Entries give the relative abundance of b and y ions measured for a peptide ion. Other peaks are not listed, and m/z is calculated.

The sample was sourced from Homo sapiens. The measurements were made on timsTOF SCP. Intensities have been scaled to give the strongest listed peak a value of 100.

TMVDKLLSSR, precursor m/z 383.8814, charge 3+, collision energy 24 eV
262.151	55	y2
349.183	32	y3
401.231	100	b7 2+
409.740	52	y7 2+
462.267	74	y4
524.795	75	y9 2+
575.286	23	b5
575.351	53	y5
703.446	69	y6
818.473	39	y7

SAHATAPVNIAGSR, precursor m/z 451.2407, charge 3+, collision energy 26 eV
252.150	5	y5 2+
262.151	13	y2
270.132	4	b6 2+
296.135	19	b3
309.172	6	y6 2+
318.659	19	b7 2+
319.172	37	y3
367.172	28	b4
368.193	9	b8 2+
390.210	100	y4
407.233	10	y8 2+
425.214	8	b9 2+
468.220	18	b5
493.275	3	y10 2+
503.294	47	y5
517.275	9	b11 2+
539.257	62	b6
589.302	4	b13 2+
617.337	80	y6
636.310	18	b7
716.405	11	y7
735.378	17	b8
813.458	2	y8
849.421	18	b9
884.495	4	y9

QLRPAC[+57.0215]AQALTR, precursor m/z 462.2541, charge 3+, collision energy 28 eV
276.167	100	y2
389.251	38	y3
398.251	38	b3
445.729	32	y8 2+
460.288	49	y4
494.256	13	y9 2+
495.304	22	b4
555.298	9	b10 2+
566.341	37	b5
572.306	37	y10 2+
588.346	20	y5
628.848	52	y11 2+
659.383	29	y6
726.372	40	b6
797.409	31	b7
819.414	14	y7
925.467	20	b8
987.504	8	y9
1210.636	13	b11

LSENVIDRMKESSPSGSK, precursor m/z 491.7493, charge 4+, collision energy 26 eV
234.145	46	y2
291.166	24	y3
378.198	29	y4
475.251	37	y5
562.283	62	y6
649.315	36	y7
654.814	66	y12 2+
656.361	48	b6
711.356	100	y13 2+
760.891	12	y14 2+
778.358	30	y8
817.912	46	y15 2+
906.453	89	y9

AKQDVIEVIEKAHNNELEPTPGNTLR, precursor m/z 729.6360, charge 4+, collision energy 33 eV
200.139	25	b2
271.650	33	b5 2+
288.203	31	y2
328.192	48	b6 2+
328.198	23	b3
329.188	82	y6 2+
389.251	6	y3
392.714	35	b7 2+
428.238	57	y8 2+
442.248	47	b8 2+
443.225	37	b4
503.294	33	y4
542.293	21	b5
560.315	81	y5
563.311	50	b10 2+
655.377	47	b6
657.368	100	y6
662.877	66	b12 2+
731.407	45	b13 2+
758.416	37	y7
784.420	34	b7
788.428	45	b14 2+
796.395	28	y14 2+
845.450	53	b15 2+
855.468	40	y8
883.488	20	b8
909.971	34	b16 2+
966.513	27	b17 2+
984.511	23	y9
996.572	11	b9
1031.034	43	b18 2+
1131.080	11	y20 2+

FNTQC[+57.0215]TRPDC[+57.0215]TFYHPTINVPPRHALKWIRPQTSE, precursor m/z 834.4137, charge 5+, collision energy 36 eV
262.119	100	b2
336.140	55	y3
363.166	36	b3
464.199	70	y4
491.225	44	b4
508.762	80	y8 2+
561.251	28	y5
572.809	74	y9 2+
651.255	43	b5
664.870	66	y11 2+
691.285	63	b11 2+
717.353	40	y6
830.437	40	y7
859.976	30	y14 2+
908.502	49	y15 2+
914.880	62	b14 2+
958.037	52	y16 2+
1016.516	55	y8
1170.650	39	y20 2+

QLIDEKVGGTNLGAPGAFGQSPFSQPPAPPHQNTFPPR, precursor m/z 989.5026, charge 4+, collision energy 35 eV
242.150	41	b2
355.234	39	b3
369.224	24	y3
470.261	25	b4
498.754	69	y8 2+
578.304	31	b11 2+
595.807	38	y10 2+
617.341	52	y5
631.325	46	y11 2+
634.846	55	b12 2+
679.852	59	y12 2+
698.875	100	b14 2+
727.398	37	b6
728.378	72	y13 2+
811.431	11	b17 2+
826.467	23	b7
957.984	49	y17 2+
977.505	47	b20 2+
1001.500	32	y18 2+
1094.040	48	y20 2+
1190.607	12	y10
1280.130	51	y24 2+
1396.743	27	b14

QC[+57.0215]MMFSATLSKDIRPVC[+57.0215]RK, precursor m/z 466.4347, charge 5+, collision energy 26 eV
289.096	40	b2
303.214	52	y2
420.137	53	b3
464.779	100	y7 2+
522.293	75	y8 2+
551.177	14	b4
629.856	49	y10 2+
659.366	43	y5
686.398	49	y11 2+
736.922	33	y12 2+
772.440	61	y13 2+
1100.547	28	y18 2+

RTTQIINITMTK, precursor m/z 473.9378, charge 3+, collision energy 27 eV
359.204	80	b3
379.201	56	y3
480.249	43	y4
487.262	100	b4
600.346	50	b5
707.376	39	y6
820.460	67	y7
827.473	44	b7